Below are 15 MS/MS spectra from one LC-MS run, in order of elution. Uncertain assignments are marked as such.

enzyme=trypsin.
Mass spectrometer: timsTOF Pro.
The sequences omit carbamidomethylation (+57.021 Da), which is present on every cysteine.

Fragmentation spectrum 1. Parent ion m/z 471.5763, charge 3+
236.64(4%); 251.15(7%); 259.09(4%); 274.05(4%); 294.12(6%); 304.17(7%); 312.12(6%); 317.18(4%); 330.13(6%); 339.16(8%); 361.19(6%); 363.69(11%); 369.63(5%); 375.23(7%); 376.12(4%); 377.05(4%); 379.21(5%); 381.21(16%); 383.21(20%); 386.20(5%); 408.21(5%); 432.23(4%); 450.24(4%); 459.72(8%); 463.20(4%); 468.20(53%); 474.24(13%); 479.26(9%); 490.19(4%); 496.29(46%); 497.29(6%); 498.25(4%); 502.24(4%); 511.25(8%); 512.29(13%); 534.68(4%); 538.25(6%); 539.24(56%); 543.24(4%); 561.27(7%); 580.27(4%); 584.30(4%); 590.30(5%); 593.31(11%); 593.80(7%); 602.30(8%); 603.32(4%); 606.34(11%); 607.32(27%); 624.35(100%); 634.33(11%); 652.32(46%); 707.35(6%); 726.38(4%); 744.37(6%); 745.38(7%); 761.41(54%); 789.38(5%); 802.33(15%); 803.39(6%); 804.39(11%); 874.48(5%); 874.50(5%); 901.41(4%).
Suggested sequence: QVE(-h2o)EALHQLHAR (confidence 50%); else QVEE(-h2o)ALHQLHAR (confidence 35%)
The doubt is over which residue is modified.
Marked peaks for the leading candidate: y3 = 383.21; y4 = 496.29; y5 = 624.35; y6 = 761.41; y6^2 = 381.21; y7 = 874.50; y10^2 = 593.31; b3 = 339.16; b4 = 468.20; b5 = 539.24; b6 = 652.32; b7 = 789.38; y4-17 = 479.26; y5-17 = 607.32; y6-17 = 744.37; y10-18^2 = 584.30; y11-17^2 = 634.33; b7-18^2 = 386.20; a5 = 511.25; internal E(-h2o)EA = 312.12; internal LHQ = 379.21

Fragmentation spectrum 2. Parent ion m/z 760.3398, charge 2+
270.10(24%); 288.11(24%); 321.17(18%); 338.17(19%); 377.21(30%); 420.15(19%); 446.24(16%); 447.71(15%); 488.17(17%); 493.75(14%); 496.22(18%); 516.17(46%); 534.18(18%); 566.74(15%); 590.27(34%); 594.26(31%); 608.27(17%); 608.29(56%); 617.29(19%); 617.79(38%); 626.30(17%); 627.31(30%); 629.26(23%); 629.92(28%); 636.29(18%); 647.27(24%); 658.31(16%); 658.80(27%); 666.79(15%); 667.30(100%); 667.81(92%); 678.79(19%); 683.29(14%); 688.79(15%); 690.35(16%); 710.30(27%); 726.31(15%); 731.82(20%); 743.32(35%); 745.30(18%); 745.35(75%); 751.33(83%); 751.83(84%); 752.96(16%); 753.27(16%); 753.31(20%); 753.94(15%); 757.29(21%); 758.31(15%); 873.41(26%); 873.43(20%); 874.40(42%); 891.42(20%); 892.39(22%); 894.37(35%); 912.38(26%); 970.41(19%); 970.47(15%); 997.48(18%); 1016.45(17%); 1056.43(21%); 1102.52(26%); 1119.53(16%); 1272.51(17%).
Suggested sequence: GETMDLQHGSSFT(-h2o)K (confidence 50%); else GETMDLQHGSS(-h2o)FTK (confidence 35%)
The doubt is over which residue is modified.
Marked peaks for the leading candidate: y3 = 377.21; y6 = 608.29; y7 = 745.35; y8 = 873.41; y9^2 = 493.75; y12^2 = 667.30; y13^2 = 731.82; b3 = 288.11; b5 = 534.18; b6 = 647.27; b8 = 912.38; b10 = 1056.43; y4-18 = 446.24; y11-17^2 = 608.27; y12-17^2 = 658.80; b3-18 = 270.10; b5-18 = 516.17; b6-18 = 629.26; b8-18 = 894.37; b12-18 = 1272.51; parent-18^2 = 751.33; parent-18^2 M+1 = 751.83

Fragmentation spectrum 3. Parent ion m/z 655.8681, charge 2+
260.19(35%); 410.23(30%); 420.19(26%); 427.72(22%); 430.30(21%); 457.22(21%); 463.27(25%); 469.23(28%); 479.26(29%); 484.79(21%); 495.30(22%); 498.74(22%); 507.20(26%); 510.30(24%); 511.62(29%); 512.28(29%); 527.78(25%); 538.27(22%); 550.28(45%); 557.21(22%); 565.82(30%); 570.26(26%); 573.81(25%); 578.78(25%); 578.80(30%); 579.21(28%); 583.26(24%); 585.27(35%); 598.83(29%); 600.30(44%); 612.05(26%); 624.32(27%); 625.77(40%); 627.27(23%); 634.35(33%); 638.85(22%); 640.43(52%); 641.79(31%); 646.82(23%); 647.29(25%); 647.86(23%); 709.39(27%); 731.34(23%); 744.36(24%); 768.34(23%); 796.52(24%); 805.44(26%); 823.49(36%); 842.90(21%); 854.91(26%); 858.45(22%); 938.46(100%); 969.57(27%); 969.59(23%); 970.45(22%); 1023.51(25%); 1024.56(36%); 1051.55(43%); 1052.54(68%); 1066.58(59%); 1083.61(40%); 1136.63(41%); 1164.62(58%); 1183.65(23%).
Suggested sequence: VQDGDRPLGILK (confidence 99%)
Marked peaks: y2 = 260.19; y4 = 430.30; y6 = 640.43; y9^2 = 484.79; y10 = 1083.61; b9 = 938.46; b10 = 1051.55; b11 = 1164.62; y10-17 = 1066.58; b11-18^2 = 573.81; a11 = 1136.63

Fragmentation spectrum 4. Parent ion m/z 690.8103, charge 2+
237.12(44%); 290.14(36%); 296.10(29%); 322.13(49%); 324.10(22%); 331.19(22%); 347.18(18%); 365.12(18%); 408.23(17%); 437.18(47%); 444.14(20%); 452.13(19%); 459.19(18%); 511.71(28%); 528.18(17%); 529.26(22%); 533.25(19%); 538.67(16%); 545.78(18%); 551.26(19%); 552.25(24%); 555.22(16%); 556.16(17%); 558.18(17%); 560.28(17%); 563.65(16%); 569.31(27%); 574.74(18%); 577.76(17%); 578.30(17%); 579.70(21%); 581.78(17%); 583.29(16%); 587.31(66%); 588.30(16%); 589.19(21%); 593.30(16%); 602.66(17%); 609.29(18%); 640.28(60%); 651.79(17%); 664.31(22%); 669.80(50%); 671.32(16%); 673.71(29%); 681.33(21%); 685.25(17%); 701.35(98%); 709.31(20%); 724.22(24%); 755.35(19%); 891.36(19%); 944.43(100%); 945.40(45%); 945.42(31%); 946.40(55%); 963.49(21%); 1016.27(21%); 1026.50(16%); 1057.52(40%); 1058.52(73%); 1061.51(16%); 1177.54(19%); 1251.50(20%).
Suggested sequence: YCLN(deam)QNPSLDR (confidence 55%); else YCLNQ(deam)NPSLDR (confidence 45%)
The doubt is over which residue is modified.
Marked peaks for the leading candidate: y2 = 290.14; y5 = 587.31; y6 = 701.35; y8 = 944.43; y9 = 1057.52; y9^2 = 529.26; y10^2 = 609.29; b2 = 324.10; b3 = 437.18; b7 = 891.36; y5-18 = 569.31; a2 = 296.10

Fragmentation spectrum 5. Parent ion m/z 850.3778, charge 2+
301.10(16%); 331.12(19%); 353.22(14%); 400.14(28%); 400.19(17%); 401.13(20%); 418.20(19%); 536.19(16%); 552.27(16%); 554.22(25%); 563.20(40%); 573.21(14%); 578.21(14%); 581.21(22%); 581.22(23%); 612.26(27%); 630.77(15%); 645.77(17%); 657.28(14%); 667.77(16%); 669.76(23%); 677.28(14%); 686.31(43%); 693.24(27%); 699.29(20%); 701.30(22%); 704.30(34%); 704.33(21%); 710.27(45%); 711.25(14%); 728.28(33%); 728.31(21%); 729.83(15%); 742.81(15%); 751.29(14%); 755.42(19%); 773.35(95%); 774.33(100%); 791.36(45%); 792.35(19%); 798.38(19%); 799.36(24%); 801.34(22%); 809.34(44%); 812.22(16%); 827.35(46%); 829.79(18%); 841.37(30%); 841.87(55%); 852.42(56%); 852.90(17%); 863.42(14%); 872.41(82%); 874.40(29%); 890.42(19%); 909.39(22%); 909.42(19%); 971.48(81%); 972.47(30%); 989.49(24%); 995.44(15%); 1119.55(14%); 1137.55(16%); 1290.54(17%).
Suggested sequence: unknown

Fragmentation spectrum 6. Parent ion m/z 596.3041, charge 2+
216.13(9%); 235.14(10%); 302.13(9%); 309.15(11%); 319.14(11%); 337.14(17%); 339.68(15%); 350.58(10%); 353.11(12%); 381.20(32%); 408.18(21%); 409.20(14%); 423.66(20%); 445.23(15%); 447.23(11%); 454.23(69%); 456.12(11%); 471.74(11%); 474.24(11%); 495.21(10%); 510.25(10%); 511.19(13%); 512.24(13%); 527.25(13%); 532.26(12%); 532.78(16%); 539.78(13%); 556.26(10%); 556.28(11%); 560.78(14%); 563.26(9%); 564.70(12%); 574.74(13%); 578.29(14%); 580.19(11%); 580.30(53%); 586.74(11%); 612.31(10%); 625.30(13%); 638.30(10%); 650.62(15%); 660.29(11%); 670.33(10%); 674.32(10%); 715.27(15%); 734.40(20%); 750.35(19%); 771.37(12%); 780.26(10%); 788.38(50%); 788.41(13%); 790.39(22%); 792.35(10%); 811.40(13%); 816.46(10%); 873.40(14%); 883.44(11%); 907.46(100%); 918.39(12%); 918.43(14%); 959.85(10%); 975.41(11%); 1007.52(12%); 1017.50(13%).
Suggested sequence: unknown

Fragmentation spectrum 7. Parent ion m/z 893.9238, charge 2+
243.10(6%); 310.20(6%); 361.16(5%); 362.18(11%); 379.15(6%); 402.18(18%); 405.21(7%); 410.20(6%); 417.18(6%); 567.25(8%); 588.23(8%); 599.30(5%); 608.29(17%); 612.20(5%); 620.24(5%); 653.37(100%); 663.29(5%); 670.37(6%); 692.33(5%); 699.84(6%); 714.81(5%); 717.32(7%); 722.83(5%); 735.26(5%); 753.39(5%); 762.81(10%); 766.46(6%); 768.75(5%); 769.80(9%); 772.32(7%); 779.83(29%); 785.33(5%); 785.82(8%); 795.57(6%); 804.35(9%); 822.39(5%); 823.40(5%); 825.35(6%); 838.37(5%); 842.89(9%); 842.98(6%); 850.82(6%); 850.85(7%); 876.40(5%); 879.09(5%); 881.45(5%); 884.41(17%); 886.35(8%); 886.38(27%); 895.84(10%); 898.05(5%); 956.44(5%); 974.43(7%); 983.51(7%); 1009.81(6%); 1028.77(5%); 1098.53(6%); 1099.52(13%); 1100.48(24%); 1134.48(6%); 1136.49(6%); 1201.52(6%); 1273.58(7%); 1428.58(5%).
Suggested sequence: LQCISSN(deam)GCIPGPNLR (confidence 70%)
Marked peaks: y6 = 653.37; y7 = 766.46; y9 = 983.51; y10 = 1098.53; b3 = 402.18; b7 = 804.35; b10 = 1134.48

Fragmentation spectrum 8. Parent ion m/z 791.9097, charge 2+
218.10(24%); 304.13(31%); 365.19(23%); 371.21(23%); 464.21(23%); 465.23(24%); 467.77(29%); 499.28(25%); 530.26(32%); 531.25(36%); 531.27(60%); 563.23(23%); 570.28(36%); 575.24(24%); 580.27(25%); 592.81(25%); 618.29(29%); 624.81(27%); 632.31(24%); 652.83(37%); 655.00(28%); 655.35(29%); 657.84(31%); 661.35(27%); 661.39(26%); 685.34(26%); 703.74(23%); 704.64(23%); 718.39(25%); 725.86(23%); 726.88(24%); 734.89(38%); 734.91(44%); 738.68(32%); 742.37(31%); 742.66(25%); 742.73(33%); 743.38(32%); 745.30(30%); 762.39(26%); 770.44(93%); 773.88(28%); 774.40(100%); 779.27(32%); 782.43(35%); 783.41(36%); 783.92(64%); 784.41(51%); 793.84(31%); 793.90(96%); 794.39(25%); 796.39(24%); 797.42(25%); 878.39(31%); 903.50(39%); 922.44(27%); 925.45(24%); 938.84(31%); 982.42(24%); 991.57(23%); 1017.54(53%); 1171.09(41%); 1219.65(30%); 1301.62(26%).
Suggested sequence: VYTTTNLENISSLK (confidence 75%)
Marked peaks: y6 = 661.39; y8 = 903.50; y9 = 1017.54; y11 = 1219.65; y13^2 = 742.37; b4 = 465.23; b8 = 922.44; parent-17^2 = 783.41

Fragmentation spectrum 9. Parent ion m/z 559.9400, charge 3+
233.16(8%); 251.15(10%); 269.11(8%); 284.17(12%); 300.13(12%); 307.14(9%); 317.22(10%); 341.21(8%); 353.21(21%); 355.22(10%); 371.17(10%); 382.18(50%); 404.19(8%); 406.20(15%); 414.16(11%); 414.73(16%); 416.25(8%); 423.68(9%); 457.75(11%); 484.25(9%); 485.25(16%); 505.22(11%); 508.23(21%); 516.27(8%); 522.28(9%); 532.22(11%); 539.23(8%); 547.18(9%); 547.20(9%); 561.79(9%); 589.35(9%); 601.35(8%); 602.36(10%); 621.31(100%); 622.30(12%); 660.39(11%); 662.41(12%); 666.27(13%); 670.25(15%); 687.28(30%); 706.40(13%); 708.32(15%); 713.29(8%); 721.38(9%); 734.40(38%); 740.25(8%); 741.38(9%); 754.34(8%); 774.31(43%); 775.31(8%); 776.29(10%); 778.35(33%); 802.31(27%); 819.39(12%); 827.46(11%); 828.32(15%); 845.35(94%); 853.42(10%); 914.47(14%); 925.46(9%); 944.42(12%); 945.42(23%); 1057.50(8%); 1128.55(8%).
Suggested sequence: IHMPAALVAN(-nh3)LCDNR (confidence 60%); else IHMPAALVANLCDN(-nh3)R (confidence 15%)
The doubt is over which residue is modified.
Marked peaks for the leading candidate: y3 = 404.19; y6 = 774.31; y7 = 845.35; y8 = 944.42; y9 = 1057.50; y10 = 1128.55; b2 = 251.15; b3 = 382.18; b6 = 621.31; b7 = 734.40; y4-17 = 547.18; y7-17 = 828.32; a7 = 706.40; internal MPA = 300.13; internal PAAL = 353.21

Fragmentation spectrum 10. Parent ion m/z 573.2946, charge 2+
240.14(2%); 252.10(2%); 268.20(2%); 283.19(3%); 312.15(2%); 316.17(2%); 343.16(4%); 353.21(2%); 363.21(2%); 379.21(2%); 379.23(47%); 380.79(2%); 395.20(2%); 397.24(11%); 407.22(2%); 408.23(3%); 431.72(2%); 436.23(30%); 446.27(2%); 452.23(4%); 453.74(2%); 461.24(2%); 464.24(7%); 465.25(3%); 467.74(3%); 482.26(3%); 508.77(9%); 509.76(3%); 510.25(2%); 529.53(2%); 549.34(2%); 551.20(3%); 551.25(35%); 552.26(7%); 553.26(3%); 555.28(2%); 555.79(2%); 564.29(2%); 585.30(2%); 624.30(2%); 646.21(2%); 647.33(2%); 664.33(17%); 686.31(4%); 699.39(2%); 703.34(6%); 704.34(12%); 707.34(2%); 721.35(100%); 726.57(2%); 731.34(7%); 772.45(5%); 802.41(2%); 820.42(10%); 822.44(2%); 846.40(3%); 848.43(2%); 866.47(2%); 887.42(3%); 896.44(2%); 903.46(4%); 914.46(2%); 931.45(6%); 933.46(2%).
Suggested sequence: ELTVGIN(-nh3)GFGR (confidence 75%)
Marked peaks: y3 = 379.21; y4 = 436.23; y7 = 703.34; y8 = 802.41; y9 = 903.46; y9^2 = 452.23; y10^2 = 508.77; y7-17 = 686.31; b5-18 = 482.26; b9-18 = 896.44; parent-18^2 = 564.29

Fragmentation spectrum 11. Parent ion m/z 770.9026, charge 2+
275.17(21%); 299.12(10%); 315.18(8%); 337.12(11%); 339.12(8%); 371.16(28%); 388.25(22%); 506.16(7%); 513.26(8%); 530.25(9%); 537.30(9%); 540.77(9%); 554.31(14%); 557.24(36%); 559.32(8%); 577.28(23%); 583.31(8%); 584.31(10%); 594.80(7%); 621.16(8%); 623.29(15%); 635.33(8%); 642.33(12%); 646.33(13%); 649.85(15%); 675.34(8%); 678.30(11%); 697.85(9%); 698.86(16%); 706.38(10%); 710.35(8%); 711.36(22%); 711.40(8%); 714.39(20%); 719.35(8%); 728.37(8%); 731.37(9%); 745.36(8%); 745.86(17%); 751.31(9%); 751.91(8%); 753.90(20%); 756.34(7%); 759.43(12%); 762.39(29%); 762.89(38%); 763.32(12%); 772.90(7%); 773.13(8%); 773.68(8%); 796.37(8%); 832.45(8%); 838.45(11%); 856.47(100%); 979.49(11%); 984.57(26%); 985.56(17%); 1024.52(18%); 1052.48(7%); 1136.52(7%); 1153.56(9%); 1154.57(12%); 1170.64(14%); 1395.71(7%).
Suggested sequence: NQQWKPIEELQK (confidence 99%)
Marked peaks: y2 = 275.17; y3 = 388.25; y5 = 646.33; y6 = 759.43; y7 = 856.47; y8 = 984.57; y9 = 1170.64; y10^2 = 649.85; b3 = 371.16; b4 = 557.24; b8 = 1024.52; b9 = 1153.56; b9^2 = 577.28; b11^2 = 697.85; y7-18 = 838.45; b9-17 = 1136.52; parent-17^2 = 762.39; internal WK = 315.18; parent-17^2 M+1 = 762.89; b9 M+1 = 1154.57

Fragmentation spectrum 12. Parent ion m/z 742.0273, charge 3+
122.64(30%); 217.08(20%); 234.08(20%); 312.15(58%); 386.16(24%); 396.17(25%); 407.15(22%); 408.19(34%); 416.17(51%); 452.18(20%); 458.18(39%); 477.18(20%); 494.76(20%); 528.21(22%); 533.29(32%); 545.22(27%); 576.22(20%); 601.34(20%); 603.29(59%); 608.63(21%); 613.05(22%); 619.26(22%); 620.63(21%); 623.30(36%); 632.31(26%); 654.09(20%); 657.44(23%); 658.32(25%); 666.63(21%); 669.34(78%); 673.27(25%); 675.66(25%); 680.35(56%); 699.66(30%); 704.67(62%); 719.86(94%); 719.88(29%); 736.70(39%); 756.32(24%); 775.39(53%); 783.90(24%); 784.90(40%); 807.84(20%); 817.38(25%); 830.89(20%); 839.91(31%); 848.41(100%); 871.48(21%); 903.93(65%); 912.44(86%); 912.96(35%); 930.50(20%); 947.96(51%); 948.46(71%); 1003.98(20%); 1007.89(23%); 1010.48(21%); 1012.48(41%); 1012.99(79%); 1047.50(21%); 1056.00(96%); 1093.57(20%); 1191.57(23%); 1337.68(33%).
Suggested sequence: ISEAQEQTPFYHLFSEAVK (confidence 99%)
Marked peaks: y5 = 533.29; y6 = 680.35; y8 = 930.50; y9 = 1093.57; y11 = 1337.68; y11^2 = 669.34; y12^2 = 719.88; y13^2 = 783.90; y14^2 = 848.41; y15^2 = 912.44; y16^2 = 947.96; y16^3 = 632.31; y17^2 = 1012.48; y18^2 = 1056.00; b6 = 658.32; y13-17^2 = 775.39; y14-17^2 = 839.91; y15-17^2 = 903.93; y17-17^2 = 1003.98; y18-17^2 = 1047.50; b3-18 = 312.15; internal SE = 217.08; internal QEQ = 386.16; internal PFY = 408.19; internal SEAQ = 416.17; internal EAQE = 458.18; y16^2 M+1 = 948.46; y17^2 M+1 = 1012.99

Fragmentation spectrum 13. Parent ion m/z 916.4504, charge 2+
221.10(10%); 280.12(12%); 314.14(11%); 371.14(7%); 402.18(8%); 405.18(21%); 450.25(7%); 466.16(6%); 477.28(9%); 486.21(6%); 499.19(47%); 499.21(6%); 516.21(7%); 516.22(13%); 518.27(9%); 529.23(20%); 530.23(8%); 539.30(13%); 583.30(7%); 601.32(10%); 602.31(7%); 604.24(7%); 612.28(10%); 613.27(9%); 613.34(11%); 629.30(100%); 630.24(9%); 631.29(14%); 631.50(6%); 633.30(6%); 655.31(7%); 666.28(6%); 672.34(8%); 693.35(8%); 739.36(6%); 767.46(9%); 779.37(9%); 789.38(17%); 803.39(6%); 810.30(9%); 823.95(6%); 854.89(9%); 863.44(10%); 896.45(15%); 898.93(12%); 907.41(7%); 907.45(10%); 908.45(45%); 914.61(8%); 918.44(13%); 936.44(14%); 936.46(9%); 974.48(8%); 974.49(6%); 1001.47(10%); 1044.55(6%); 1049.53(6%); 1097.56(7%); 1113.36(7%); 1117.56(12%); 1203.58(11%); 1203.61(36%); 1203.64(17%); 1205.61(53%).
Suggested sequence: QVCQLPGLFSYAQHIA (confidence 80%)
Marked peaks: y5 = 539.30; y7 = 789.38; y8 = 936.46; y9 = 1049.53; y11 = 1203.61; y11^2 = 602.31; b4 = 516.22; b5 = 629.30; b8 = 896.45; y8-18 = 918.44; b3-17 = 371.14; b4-17 = 499.21; b5-17 = 612.28; b15-17^2 = 863.44; parent-18^2 = 907.45; internal CQL = 402.18

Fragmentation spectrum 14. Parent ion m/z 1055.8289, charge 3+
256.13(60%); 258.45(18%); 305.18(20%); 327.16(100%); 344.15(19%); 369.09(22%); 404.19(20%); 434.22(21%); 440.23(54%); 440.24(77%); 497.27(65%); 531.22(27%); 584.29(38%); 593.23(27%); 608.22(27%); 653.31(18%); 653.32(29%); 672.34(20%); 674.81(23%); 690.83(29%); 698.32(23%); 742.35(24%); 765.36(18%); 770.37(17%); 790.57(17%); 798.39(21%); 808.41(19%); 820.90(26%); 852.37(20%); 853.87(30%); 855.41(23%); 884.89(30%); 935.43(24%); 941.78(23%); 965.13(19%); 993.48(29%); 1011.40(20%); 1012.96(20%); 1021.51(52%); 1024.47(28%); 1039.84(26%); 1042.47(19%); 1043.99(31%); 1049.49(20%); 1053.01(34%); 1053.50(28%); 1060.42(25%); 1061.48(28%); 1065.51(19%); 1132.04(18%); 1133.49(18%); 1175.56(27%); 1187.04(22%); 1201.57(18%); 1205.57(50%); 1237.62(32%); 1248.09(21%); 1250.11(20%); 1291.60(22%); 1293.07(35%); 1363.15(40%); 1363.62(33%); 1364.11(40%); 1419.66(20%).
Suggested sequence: not identified

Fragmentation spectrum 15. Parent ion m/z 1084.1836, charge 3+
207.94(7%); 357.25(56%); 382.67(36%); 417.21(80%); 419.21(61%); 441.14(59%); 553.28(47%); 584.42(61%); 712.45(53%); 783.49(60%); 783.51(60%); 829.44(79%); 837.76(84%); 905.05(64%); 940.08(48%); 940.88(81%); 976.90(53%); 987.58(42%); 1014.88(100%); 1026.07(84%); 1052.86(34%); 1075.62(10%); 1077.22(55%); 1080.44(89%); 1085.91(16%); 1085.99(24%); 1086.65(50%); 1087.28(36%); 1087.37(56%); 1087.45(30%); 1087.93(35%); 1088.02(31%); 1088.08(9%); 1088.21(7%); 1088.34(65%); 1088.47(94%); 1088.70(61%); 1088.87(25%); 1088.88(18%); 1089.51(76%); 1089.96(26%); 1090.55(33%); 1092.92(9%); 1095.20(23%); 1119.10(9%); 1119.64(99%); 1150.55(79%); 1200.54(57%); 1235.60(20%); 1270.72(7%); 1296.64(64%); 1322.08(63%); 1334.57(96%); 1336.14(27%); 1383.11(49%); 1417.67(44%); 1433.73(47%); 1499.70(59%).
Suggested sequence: PGVYYGQCSEICGANHSFMPIVAELIPLK (confidence 90%)
Marked peaks: y3 = 357.25; y6 = 712.45; y7 = 783.49; y24^2 = 1336.14; y25^2 = 1417.67; b4 = 417.21; b17^2 = 940.88; b24^2 = 1334.57